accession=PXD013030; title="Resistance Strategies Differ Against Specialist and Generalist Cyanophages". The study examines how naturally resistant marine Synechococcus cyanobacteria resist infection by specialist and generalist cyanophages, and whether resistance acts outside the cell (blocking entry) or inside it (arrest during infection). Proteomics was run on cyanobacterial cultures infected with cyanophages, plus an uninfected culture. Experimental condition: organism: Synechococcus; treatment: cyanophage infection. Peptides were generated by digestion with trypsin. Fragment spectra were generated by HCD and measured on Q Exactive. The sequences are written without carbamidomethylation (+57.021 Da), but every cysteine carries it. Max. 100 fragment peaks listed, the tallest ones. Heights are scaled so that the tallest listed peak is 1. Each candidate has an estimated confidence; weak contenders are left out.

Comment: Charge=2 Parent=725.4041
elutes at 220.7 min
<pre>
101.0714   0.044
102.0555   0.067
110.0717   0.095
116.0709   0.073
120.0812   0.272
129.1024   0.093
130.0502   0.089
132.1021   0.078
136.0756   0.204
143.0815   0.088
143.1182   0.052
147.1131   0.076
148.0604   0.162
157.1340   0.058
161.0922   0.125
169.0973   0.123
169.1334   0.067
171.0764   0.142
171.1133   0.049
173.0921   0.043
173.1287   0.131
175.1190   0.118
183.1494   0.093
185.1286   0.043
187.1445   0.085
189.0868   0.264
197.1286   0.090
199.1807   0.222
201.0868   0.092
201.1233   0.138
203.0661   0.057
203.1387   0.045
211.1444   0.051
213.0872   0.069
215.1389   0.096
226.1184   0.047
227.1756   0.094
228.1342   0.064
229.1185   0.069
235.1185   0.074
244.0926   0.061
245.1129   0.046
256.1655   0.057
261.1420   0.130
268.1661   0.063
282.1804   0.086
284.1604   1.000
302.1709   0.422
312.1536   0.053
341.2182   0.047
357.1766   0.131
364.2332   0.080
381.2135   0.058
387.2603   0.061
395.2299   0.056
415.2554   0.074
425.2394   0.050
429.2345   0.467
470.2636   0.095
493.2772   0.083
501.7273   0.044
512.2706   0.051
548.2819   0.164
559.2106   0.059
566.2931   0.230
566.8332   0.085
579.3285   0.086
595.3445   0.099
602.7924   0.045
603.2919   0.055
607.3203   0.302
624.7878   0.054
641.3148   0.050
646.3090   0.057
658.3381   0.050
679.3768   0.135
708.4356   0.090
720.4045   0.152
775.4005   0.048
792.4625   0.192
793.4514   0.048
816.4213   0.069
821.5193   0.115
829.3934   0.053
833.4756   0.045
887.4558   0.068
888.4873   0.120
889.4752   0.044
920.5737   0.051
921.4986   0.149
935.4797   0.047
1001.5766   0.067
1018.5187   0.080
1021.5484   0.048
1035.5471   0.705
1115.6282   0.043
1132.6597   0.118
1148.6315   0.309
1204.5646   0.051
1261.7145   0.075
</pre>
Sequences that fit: {"STLINELLHPALE": "99%"}
PTMs: none | Molecular formula: C65H108N16O21 | Monoisotopic mass: 1448.7875 Da | Explained intensity: 60% | Bonds covered: 10 of 12 | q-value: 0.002 | Observed mass: 1448.794 Da | Stretches of unproven order: S1-T2, P10-A11
Matched peaks: 284.1604 is b3-18 | 1035.5471 is y9 | 429.2345 is y4 | 302.1709 is b3 | 1148.6315 is y10 | 189.0868 is b2 | 566.2931 is y5 | 199.1807 is int LI-28 | 792.4625 is y7 | 548.2819 is y5-18 | 148.0604 is y1 | 921.4986 is y8 | 171.0764 is b2-18 | 679.3768 is y6 | 357.1766 is int INE | 261.1420 is y2 | 161.0922 is a2 | 169.0973 is int PA | 215.1389 is int TL | 110.0717 is immonium H | 470.2636 is int LINE | 227.1756 is int LI | 197.1286 is int TL-18 | 130.0502 is y1-18 | 282.1804 is int PAL | 187.1445 is int TL-28 | 493.2772 is int ELLH | 364.2332 is int LLH | 1018.5187 is y9-17 | 1261.7145 is y11 | 235.1185 is int HP | 415.2554 is b4 | 102.0555 is immonium E | 228.1342 is int IN | 244.0926 is int NE | 387.2603 is a4 | 157.1340 is int AL-28 | 512.2706 is b5-17 | 658.3381 is b6 | 641.3148 is b6-17 | 341.2182 is int LIN | 185.1286 is int AL